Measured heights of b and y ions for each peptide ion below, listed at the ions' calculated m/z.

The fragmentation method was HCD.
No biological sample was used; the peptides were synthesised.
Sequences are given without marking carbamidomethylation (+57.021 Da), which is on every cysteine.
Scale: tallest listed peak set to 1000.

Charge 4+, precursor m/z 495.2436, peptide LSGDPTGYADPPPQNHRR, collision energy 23
201.123[20] b2+,
334.518[140] y8+++,
372.860[10] y9+++,
373.172[30] b4+,
404.220[10] y6++,
450.894[20] y11+++,
452.747[80] y7++,
501.273[1000] y8++,
535.934[40] y14+++,
558.786[110] y9++,
571.272[30] b6+,
594.305[100] y10++,
628.294[150] b7+,
675.837[20] y11++,
704.347[50] y12++,
791.357[100] b8+,
862.394[10] b9+,
977.421[20] b10+

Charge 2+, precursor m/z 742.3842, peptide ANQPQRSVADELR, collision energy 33
175.119[430] y1+,
186.087[120] b2+,
288.203[880] y2+,
314.146[90] b3+,
417.246[830] y3+,
585.815[90] y10++,
603.310[80] y5+,
649.844[60] y11++,
702.378[50] y6+,
789.410[140] y7+,
881.459[70] b8+,
952.496[60] b9+,
1067.523[1000] b10+,
1196.565[740] b11+,
1309.650[160] b12+

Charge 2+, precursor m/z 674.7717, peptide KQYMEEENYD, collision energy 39
134.045[351] y1+,
257.161[662] b2+,
297.108[1000] y2+,
420.224[545] b3+,
551.265[519] b4+,
680.307[597] b5+,
809.350[390] b6+,
938.392[364] b7+,
1052.435[390] b8+

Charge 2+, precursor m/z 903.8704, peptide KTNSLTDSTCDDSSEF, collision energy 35
166.086[980] y1+,
230.150[160] b2+,
295.129[160] y2+,
344.193[200] b3+,
382.161[100] y3+,
431.225[180] b4+,
544.309[760] b5+,
612.264[60] b11++,
645.357[480] b6+,
669.778[80] b12++,
713.294[60] b13++,
760.384[1000] b7+,
847.416[360] b8+,
948.463[520] b9+,
1108.494[180] b10+,
1223.521[260] b11+,
1338.548[260] b12+,
1425.580[60] b13+,
1512.612[40] b14+